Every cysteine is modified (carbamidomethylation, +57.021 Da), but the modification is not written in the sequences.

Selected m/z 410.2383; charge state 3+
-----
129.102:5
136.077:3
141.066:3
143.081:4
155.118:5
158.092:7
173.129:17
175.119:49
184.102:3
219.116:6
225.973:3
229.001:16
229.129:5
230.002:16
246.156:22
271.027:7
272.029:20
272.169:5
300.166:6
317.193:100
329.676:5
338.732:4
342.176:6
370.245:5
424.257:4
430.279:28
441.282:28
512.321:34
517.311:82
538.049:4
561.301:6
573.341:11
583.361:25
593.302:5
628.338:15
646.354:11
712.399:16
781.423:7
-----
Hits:
#1 KLQAAAESLAAR	99%
Modified residues: none
Calculated monoisotopic mass: 1227.6935 Da
Precursor error: -0.4 ppm
Cleavages seen: 9 of 11
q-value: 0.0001
From protein: Large ribosomal subunit protein mL50 (LOC113508802, A0A7E5X3E0)
Protein positions: 32-43
Protein's organism: Trichoplusia ni
Precursor neutral mass: 1227.693 Da
Residues whose order the peaks leave open: K1-Q3
Fragment ions: 143.08 = int AA, 158.09 = y1-17, 175.12 = y1, 229.13 = y2-17, 246.16 = y2, 300.17 = y3-17, 317.19 = y3, 342.18 = int QAAA, 370.25 = b3, 424.26 = b4-17, 430.28 = y4, 441.28 = b4, 512.32 = b5, 517.31 = y5, 583.36 = b6, 628.34 = y6-18, 646.35 = y6, 712.40 = b7, 781.42 = b8-18

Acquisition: The study's record names Spodoptera frugiperda and Trichoplusia ni. Recorded for this sample: strain: High Five; material: cells; extract: tryptic peptides, high pH reversed-phase prefractionated; method: MaxQuant Andromeda peak list, HCD FTMS. Digestion was done with trypsin. Peaks come from MaxQuant's processed lists, in which most multiply charged fragments are given as 1+.